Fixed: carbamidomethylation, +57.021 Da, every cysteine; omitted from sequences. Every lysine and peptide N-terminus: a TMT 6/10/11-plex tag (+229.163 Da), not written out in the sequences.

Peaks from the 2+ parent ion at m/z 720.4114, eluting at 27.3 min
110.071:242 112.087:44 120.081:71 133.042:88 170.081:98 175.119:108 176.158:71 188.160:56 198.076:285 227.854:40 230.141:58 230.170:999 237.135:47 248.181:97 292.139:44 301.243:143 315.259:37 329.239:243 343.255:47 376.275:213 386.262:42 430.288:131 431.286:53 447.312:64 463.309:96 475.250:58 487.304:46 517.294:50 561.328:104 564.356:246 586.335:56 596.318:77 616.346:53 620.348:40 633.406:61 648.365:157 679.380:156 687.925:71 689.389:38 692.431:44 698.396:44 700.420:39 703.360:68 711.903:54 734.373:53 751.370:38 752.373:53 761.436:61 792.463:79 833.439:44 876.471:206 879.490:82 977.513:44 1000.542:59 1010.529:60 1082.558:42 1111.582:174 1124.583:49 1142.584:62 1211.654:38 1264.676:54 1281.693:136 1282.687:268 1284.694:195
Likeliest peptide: unassigned

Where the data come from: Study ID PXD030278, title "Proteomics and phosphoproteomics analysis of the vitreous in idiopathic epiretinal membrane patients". Organism: Homo sapiens. Vitreous lysed with protease and phosphatase inhibitors, acetone-precipitated, trypsin-digested, TMT-labelled, high-pH RP fractionated into 9 fractions, IMAC phosphopeptide enrichment; nanoLC-MS/MS on Orbitrap Exploris 480 with FAIMS, DDA HCD. Sample conditions: material: vitreous humor. The protease here was trypsin. Instrument used: Orbitrap Exploris 480. Fragmentation used: HCD.